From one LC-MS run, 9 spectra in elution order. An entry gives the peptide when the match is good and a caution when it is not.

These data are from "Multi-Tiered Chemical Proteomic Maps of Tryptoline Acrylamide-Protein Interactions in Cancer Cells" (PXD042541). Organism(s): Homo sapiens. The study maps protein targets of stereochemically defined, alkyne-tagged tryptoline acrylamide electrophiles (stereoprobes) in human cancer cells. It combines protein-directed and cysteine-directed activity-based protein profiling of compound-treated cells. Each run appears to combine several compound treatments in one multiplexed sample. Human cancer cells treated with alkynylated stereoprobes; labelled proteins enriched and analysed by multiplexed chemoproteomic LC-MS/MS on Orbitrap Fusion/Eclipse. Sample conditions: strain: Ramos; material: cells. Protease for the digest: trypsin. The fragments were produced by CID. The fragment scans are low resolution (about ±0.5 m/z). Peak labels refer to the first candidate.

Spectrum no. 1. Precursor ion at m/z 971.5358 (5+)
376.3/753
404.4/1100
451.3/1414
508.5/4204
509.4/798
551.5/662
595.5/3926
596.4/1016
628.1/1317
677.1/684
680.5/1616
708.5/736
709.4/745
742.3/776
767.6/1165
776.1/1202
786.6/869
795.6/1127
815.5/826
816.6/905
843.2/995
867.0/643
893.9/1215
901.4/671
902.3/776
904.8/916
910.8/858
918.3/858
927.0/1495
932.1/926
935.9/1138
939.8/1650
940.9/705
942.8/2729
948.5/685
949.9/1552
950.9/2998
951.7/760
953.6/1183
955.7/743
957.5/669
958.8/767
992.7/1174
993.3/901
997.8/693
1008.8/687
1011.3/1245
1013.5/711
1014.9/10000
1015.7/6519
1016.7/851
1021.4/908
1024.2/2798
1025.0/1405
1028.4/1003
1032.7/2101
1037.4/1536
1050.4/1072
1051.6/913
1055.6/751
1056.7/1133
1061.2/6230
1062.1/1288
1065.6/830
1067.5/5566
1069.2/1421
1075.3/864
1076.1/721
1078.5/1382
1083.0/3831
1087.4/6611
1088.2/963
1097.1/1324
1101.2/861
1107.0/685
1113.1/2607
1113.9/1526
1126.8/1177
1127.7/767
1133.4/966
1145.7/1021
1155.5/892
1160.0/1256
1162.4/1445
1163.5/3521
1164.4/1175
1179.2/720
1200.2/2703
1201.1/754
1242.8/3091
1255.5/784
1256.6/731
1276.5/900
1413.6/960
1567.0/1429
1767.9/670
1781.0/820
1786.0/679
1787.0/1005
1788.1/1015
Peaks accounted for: 376.3 [b1], 451.3 [y1], 508.5 [y2], 509.4 [y2 13C], 595.5 [y3], 596.4 [y3 13C], 708.5 [y4], 786.6 [b12²⁺], 795.6 [y5], 843.2 [b13²⁺ or y18³⁺], 893.9 [b14²⁺], 1014.9 [b16²⁺], 1024.2 [b23³⁺], 1113.1 [b18²⁺], 1163.5 [b19²⁺], 1242.8 [b9], 1767.9 [b14-H2O], 1786.0 [b14]
Rank 1: (tmtpro)-AEGENRPIATLDLTLEPVTPSQK(tmtpro)EPTSLQTC(cam)ASLSGK(tmtpro) selected as M+2
Confidence: tentative, 55%
Alternative assignments: (tmtpro)-AEGEN(deam)RPIATLDLTLEPVTPSQK(tmtpro)EPTSLQTC(cam)ASLSGK(tmtpro) selected as M+1 (tentative, 40%)
Source protein: SUMO-interacting motif-containing protein 1 (SIMC1, Q8NDZ2)
Position in protein: 51-87

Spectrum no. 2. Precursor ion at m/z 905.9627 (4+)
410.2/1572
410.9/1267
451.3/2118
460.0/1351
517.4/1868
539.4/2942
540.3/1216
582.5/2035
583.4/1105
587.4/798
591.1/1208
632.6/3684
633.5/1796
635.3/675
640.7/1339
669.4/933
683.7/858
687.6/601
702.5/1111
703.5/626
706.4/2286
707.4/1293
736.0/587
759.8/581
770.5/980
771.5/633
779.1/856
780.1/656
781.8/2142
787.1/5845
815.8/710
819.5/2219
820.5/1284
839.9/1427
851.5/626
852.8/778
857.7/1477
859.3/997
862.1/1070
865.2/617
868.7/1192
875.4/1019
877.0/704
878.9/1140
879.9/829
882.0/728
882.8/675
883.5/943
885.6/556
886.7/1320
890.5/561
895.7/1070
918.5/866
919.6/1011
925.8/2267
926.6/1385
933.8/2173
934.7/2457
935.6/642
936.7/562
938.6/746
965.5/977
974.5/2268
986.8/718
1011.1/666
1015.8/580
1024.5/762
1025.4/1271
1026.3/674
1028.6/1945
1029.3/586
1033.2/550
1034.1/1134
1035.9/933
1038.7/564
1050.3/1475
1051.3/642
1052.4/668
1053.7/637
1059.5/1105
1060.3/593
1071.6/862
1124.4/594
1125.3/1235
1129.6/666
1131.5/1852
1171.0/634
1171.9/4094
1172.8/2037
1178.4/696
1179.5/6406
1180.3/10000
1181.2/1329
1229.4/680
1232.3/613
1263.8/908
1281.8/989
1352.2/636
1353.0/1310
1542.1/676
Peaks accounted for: 539.4 [y5], 540.3 [y5 13C], 632.6 [b10²⁺], 635.3 [b4], 702.5 [y6], 703.5 [y6 13C], 706.4 [b5], 707.4 [b5 13C], 819.5 [b6], 820.5 [b6 13C], 918.5 [b7], 925.8 [b13²⁺], 934.7 [y22³⁺], 974.5 [b14²⁺], 1179.5 [y18²⁺], 1263.8 [b10]
Rank 1: (tmtpro)-SGDAAIVDMVPGK(tmtpro)PM(ox)C(cam)VESFSDYPPLGR selected as M+1
Confidence: fairly confident, 85%
Alternative assignments: none close
Formula: C146[13C]14H253N35[15N]4O49S3
Explained intensity: 24%
Cleavages seen: 9 of 27

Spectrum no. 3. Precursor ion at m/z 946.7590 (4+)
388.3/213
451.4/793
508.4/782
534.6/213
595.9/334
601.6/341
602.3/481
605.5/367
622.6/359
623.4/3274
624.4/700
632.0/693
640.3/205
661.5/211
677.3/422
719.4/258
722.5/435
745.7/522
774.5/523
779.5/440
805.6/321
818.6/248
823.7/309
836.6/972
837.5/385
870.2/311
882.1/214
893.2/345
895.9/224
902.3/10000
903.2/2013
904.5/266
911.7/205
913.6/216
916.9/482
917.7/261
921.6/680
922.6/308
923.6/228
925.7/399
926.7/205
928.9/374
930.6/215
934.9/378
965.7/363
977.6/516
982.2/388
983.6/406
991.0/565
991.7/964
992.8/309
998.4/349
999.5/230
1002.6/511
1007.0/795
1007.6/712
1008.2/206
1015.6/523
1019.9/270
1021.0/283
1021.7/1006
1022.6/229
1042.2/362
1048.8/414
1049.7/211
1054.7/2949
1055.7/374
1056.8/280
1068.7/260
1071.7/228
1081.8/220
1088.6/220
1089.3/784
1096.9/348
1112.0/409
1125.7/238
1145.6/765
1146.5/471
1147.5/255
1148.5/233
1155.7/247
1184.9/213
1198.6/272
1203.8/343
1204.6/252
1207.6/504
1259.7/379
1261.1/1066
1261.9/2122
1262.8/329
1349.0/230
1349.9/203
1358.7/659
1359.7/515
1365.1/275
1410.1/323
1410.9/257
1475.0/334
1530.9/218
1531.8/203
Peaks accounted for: 451.4 [y1], 508.4 [y2], 605.5 [y3-H2O], 623.4 [y3], 624.4 [y3 13C], 661.5 [b3], 722.5 [y4], 774.5 [b4], 779.5 [y5], 836.6 [y6], 837.5 [y6 13C], 902.3 [b11²⁺], 921.6 [b5], 922.6 [b5 13C], 965.7 [y7], 1068.7 [b6], 1155.7 [b7], 1261.1 [b17²⁺]
Rank 1: (tmtpro)-NIELFFSGSAK(tmtpro)PIYDDDPSLEGGVN(deam)GK(tmtpro) selected as M+1
Confidence: fairly confident, 90%
Alternative assignments: none close
Formula: C152[13C]21H267N33[15N]6O54
Explained intensity: 38%
Cleavages seen: 14 of 26
Source protein: DNA (cytosine-5)-methyltransferase 1 (DNMT1, P26358)
Position in protein: 430-456

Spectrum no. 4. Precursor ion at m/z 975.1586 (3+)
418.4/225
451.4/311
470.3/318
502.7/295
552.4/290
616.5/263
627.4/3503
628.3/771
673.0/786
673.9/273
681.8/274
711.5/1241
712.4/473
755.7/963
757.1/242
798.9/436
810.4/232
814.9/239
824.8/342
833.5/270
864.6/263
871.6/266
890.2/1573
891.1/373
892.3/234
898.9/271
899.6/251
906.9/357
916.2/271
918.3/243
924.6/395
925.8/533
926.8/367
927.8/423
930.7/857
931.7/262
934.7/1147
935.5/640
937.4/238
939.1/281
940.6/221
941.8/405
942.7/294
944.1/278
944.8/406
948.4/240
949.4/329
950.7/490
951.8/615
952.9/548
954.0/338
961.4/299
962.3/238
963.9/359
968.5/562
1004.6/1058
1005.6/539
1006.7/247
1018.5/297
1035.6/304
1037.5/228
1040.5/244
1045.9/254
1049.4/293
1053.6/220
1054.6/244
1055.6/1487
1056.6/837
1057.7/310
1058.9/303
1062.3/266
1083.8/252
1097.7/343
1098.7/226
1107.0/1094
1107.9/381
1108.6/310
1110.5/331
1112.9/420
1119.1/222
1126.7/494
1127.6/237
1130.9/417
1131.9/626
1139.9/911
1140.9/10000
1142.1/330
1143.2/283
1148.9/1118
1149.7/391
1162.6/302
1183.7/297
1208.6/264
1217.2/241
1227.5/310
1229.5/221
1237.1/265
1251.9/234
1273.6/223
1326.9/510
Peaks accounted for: 470.3 [y4], 711.5 [y7], 712.4 [y7 13C], 755.7 [b12²⁺], 871.6 [y8], 890.2 [b15-H2O²⁺], 934.7 [b16²⁺], 968.5 [y9], 1004.6 [b7], 1005.6 [b7 13C], 1055.6 [y10], 1056.6 [y10 13C], 1107.0 [b19²⁺], 1162.6 [b9]
Rank 1: (tmtpro)-DGDELGISASLFSSLASPC(cam)PGSPTPR selected as M+1
Confidence: fairly confident, 90%
Alternative assignments: none close
Formula: C119[13C]7H201N31[15N]2O44S
Explained intensity: 22%
Cleavages seen: 8 of 25
Source protein: Serine/threonine-protein kinase haspin (HASPIN, Q8TF76)
Position in protein: 158-183

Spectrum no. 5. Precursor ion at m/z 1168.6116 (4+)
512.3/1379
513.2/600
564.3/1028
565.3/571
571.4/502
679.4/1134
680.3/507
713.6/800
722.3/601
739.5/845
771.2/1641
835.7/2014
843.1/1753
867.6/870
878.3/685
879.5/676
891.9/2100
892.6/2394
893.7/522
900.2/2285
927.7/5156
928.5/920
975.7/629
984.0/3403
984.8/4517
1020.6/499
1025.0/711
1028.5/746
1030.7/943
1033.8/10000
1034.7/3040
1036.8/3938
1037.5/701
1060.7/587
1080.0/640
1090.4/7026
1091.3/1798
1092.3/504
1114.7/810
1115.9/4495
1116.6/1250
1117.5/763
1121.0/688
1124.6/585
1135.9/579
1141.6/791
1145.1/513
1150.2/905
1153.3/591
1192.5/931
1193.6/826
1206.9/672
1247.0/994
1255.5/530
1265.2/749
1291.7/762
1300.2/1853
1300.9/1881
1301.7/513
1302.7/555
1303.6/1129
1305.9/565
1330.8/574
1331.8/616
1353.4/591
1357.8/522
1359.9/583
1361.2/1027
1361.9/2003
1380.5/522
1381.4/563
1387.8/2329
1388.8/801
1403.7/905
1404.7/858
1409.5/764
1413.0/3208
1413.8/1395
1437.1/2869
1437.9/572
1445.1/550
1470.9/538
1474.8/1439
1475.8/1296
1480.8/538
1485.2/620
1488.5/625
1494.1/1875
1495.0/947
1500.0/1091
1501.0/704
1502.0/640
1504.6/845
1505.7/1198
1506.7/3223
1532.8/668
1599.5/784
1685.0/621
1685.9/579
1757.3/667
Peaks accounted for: 512.3 [y4], 513.2 [y4 13C], 679.4 [b3], 680.3 [b3 13C], 713.6 [b7²⁺], 739.5 [y6], 771.2 [b8²⁺], 835.7 [b9²⁺], 843.1 [y15²⁺], 867.6 [y7], 927.7 [b11²⁺], 984.0 [b12²⁺], 1030.7 [y8], 1033.8 [b13²⁺], 1036.8 [y19²⁺], 1090.4 [b14²⁺], 1141.6 [y9-NH3], 1145.1 [y21²⁺], 1192.5 [b16²⁺], 1247.0 [y23²⁺], 1300.2 [b18²⁺], 1303.6 [y24²⁺], 1330.8 [y11], 1353.4 [y25²⁺], 1387.8 [y12], 1388.8 [y12 13C], 1437.1 [b21²⁺], 1474.8 [y13], 1475.8 [y13 13C], 1500.0 [b36³⁺], 1599.5 [b24²⁺], 1685.0 [y15], 1685.9 [y15 13C], 1757.3 [b28²⁺]
Rank 1: (tmtpro)-QVFAENK(tmtpro)DEIALVLFGTDGTDN(deam)PLSGGDQYQNITVHR
Confidence: tentative, 55%
Alternative assignments: (tmtpro)-QVFAENK(tmtpro)DEIALVLFGTDGTDNPLSGGDQYQNITVHR selected as M+1 (doubtful, 30%)
Source protein: X-ray repair cross-complementing protein 5 (XRCC5, P13010)
Position in protein: 45-81

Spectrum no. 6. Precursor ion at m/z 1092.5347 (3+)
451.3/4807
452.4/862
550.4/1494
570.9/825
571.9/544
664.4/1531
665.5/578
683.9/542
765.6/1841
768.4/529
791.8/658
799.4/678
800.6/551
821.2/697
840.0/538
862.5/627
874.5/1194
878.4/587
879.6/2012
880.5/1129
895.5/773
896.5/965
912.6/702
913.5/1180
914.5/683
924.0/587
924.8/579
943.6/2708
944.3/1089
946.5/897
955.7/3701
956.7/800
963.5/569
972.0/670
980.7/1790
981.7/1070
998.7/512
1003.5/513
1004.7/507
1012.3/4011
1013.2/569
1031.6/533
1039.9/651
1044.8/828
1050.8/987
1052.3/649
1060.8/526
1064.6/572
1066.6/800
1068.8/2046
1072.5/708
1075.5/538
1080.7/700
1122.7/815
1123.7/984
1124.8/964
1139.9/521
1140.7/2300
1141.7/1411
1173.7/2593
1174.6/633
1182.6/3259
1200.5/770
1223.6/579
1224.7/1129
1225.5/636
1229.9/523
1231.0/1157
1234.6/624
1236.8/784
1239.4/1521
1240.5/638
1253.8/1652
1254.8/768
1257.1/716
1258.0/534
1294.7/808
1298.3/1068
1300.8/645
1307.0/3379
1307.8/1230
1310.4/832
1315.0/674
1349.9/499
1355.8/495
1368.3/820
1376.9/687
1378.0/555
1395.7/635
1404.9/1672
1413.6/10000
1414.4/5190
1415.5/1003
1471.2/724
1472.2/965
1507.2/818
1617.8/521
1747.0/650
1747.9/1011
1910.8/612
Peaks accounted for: 451.3 [y1], 452.4 [y1 13C], 550.4 [y2], 570.9 [y7²⁺], 664.4 [y3], 665.5 [y3 13C], 765.6 [y4], 799.4 [b7], 879.6 [y5], 880.5 [y5 13C], 895.5 [b8-H2O], 896.5 [b8-NH3], 913.5 [b8], 914.5 [b8 13C], 946.5 [b16-H2O²⁺], 955.7 [b16²⁺], 980.7 [y6], 981.7 [y6 13C], 1012.3 [b17²⁺], 1052.3 [y15²⁺], 1068.8 [b18²⁺], 1122.7 [y7-H2O], 1123.7 [y7-NH3], 1140.7 [y7], 1141.7 [y7 13C], 1173.7 [b10], 1174.6 [b10 13C], 1182.6 [y17²⁺], 1236.8 [y8-NH3], 1239.4 [y18²⁺], 1253.8 [y8], 1254.8 [y8 13C], 1307.0 [b22²⁺], 1376.9 [y20²⁺], 1413.6 [b24²⁺], 1617.8 [b14], 1747.0 [b15]
Rank 1: TSSFTFQNPYSDEIEYIIC(cam)TNTNVK(tmtpro)
Confidence: confident, 99%
Alternative assignments: none close
Formula: C139[13C]7H220N32[15N]2O49S
Explained intensity: 56%
Cleavages seen: 15 of 24

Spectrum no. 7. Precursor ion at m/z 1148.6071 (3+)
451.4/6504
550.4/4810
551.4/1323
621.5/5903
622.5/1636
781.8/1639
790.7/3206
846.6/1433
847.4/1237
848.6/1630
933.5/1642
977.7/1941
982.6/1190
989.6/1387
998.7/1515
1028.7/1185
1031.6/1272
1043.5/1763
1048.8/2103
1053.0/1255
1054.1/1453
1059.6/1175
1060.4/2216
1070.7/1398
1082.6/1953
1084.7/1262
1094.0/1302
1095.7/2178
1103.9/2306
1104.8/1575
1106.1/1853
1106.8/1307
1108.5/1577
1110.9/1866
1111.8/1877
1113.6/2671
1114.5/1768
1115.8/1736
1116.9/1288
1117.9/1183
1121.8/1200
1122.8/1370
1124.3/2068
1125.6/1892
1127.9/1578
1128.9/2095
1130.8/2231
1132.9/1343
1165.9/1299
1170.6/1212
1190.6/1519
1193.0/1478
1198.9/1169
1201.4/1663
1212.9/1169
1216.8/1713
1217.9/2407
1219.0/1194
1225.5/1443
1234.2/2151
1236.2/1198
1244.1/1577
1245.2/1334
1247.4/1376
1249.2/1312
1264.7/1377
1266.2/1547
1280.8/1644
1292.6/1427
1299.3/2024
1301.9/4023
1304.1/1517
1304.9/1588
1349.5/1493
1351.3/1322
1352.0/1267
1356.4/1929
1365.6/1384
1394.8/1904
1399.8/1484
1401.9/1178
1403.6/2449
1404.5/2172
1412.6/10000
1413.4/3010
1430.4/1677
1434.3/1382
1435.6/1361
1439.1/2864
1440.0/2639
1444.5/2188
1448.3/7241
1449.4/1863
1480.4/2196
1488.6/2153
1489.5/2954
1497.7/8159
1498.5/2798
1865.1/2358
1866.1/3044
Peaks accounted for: 451.4 [y1], 550.4 [y2], 551.4 [y2 13C], 621.5 [y3], 622.5 [y3 13C], 790.7 [y12²⁺], 848.6 [y5], 977.7 [y6], 1043.5 [b9], 1048.8 [y7], 1082.6 [b19²⁺], 1198.9 [b21²⁺], 1201.4 [y19²⁺], 1234.2 [b22²⁺], 1280.8 [y9], 1352.0 [y10], 1412.6 [b25²⁺], 1497.7 [b27²⁺], 1865.1 [b16], 1866.1 [b16 13C]
Rank 1: LEDSLWVSLTDQHVQLPMAMTAENLAVK(tmtpro)
Confidence: fairly confident, 90%
Alternative assignments: none close
Formula: C146[13C]7H248N36[15N]2O47S2
Explained intensity: 31%
Cleavages seen: 10 of 27
Source protein: 3-ketoacyl-CoA thiolase, mitochondrial (ACAA2, P42765)
Position in protein: 144-171

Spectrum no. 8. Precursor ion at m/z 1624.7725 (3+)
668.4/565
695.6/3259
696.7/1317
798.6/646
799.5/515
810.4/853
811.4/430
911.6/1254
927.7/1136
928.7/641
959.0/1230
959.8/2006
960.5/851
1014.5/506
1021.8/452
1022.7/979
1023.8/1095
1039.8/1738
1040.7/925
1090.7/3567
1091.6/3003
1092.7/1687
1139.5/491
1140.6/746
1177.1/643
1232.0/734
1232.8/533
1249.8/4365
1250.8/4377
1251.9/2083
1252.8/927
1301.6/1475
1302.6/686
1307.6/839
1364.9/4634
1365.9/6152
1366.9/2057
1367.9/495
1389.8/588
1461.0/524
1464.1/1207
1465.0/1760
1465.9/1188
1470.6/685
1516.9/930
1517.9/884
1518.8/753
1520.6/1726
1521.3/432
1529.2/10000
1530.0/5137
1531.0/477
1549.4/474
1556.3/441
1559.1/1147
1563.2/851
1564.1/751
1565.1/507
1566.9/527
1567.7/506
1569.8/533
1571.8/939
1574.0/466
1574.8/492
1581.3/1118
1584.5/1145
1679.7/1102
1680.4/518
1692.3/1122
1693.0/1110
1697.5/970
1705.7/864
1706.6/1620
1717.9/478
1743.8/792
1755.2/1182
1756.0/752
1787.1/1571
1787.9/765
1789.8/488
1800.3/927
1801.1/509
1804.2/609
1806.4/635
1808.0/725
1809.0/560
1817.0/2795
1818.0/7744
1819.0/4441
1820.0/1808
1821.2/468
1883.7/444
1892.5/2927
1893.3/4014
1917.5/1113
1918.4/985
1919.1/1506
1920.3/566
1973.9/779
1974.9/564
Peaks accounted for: 695.6 [y3], 696.7 [y3 13C], 798.6 [b4], 911.6 [y5], 927.7 [b5], 928.7 [b5 13C], 1023.8 [y15²⁺], 1039.8 [y6], 1040.7 [y6 13C], 1090.7 [b6], 1091.6 [b6 13C], 1177.1 [y17²⁺], 1249.8 [y8], 1250.8 [y18²⁺], 1301.6 [b8], 1302.6 [b8 13C], 1307.6 [y19²⁺], 1364.9 [y9], 1516.9 [b10], 1517.9 [b10 13C], 1529.2 [y23²⁺], 1705.7 [b25²⁺], 1755.2 [b26²⁺], 1817.0 [b12], 1917.5 [b29²⁺]
Rank 1: (tmtpro)-MAYQEYPNSQNWPEDTNFC(cam)FQ(deam)PEQVVDPIQTDPFK(tmtpro)
Confidence: tentative, 40%
Alternative assignments: (tmtpro)-MAYQEYPNSQNWPEDTNFC(cam)FQPEQ(deam)VVDPIQTDPFK(tmtpro) (doubtful, 30%); (tmtpro)-MAYQEYPNSQNWPEDTN(deam)FC(cam)FQPEQVVDPIQTDPFK(tmtpro) (doubtful, 10%)

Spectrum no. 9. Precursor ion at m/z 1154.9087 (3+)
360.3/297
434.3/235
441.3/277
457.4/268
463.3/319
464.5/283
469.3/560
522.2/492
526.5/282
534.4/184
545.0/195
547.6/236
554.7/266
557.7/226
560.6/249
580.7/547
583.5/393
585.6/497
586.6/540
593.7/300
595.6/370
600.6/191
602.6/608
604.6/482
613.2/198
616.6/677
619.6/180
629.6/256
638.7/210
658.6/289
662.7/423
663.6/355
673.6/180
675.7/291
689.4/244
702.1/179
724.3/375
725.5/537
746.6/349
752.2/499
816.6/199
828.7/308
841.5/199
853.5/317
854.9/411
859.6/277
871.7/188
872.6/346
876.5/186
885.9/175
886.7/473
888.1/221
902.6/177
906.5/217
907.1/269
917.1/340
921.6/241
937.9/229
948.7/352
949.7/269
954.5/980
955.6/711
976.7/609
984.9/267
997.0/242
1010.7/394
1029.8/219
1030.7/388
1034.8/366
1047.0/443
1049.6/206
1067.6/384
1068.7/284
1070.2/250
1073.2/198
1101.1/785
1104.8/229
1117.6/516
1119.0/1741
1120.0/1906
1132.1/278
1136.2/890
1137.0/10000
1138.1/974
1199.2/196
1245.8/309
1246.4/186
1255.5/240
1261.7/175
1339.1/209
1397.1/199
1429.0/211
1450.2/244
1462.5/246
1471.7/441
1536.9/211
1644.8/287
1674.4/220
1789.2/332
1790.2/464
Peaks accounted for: 434.3 [b1], 522.2 [y4], 724.3 [y6], 746.6 [b4], 853.5 [y7], 859.6 [b5], 954.5 [y8 or b15²⁺], 1029.8 [b7], 1067.6 [y9], 1068.7 [y9 13C], 1120.0 [b18²⁺]
Rank 1: (tmtpro)-EIAQLAVSWQATAYASEDGVLTEAMMDTR selected as M+1
Confidence: fairly confident, 90%
Alternative assignments: none close
Formula: C143[13C]7H238N36[15N]2O51S2
Explained intensity: 13%
Cleavages seen: 9 of 28
Source protein: ATPase family AAA domain-containing protein 3A (ATAD3A, Q9NVI7)
Position in protein: 529-557